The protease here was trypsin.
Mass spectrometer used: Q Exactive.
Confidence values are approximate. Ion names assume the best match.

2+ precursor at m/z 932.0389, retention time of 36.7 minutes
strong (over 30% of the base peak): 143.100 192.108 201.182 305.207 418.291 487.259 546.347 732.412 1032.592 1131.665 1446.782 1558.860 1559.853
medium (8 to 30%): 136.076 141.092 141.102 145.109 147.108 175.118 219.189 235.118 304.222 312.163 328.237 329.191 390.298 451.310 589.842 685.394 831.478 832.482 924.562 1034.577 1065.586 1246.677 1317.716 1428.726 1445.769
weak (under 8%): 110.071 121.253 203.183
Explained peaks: 110.071: immonium H, 175.118: y1, 235.118: int. PH, 312.163: y3-NH3, 329.191: y3, 390.298: a1, 418.291: b1, 487.259: y5, 546.347: b2, 589.842: b8 2+, 685.394: y7, 831.478: b5, 832.482: b5 M+1, 1032.592: y10, 1065.586: b7, 1246.677: y12, 1317.716: y13, 1428.726: y14-NH3, 1445.769: y14, 1446.782: y14 M+1
Ranking:
1. [+304.2054]-LQAE[+14.0157]APHIVVGTPGR [0.85]
Modifications: an iTRAQ 8-plex tag on the N-terminus and methylation on E4 | Molecular formula: C76[13C]7H139N24[15N]O23 | Precursor mass error: -2.6 ppm | Intensity explained: 49% | Cleavages seen: 9 of 14 | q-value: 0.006 | Neutral mass: 1862.063 Da | Residues the ladder does not order: E4-A5, P6-H7, G11-T12, P13-G14